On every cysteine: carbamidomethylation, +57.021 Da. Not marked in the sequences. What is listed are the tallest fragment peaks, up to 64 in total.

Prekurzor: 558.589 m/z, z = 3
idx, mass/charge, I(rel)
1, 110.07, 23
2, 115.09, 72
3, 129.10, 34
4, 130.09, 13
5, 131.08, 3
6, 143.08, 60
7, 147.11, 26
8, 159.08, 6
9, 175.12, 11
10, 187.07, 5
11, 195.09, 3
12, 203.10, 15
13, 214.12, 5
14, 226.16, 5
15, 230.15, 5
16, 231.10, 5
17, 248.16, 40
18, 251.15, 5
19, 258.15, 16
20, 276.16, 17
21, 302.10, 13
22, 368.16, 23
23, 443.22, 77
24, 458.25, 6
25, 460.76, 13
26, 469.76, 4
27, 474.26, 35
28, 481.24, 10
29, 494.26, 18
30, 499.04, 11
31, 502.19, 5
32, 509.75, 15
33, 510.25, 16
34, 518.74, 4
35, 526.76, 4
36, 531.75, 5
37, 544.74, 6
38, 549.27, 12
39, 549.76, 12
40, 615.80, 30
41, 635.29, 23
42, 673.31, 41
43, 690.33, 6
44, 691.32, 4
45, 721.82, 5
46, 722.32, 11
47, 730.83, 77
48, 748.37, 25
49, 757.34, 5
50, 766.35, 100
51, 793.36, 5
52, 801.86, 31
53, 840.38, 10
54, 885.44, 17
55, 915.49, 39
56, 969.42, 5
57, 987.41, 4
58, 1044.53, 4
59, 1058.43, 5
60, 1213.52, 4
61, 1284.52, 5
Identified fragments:
115.09 → a2
129.10 → y1-H2O
130.09 → y1-NH3
143.08 → b2
147.11 → y1
159.08 → internal-AD-CO
187.07 → internal-AD
203.10 → internal-ET-CO
214.12 → b3
226.16 → internal-PK
230.15 → y2-H2O
231.10 → internal-ET
248.16 → y2
302.10 → internal-ADD
458.25 → y8^2+
474.26 → y4
615.80 → y11^2+
673.31 → y12^2+
690.33 → y6
721.82 → y13-H2O^2+
730.83 → y13^2+
757.34 → y14-H2O^2+
766.35 → y14^2+
793.36 → y15-NH3^2+
801.86 → y15^2+
915.49 → y8
1044.53 → y9
Putative peptide: AAADDGEEPKSEPETK
Match probability: 0.99
PTMs: none; Theoretical neutral mass: 1672.7428 Da; Cleavages seen: 11 of 15; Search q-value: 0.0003; Protein match: DNA repair nuclease/redox regulator APEX1 (Apex1, P28352)

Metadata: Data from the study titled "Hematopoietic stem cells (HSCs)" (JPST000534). The origin of the sample is Mus musculus. Digest: trypsin. Which instrument? Orbitrap Fusion Lumos.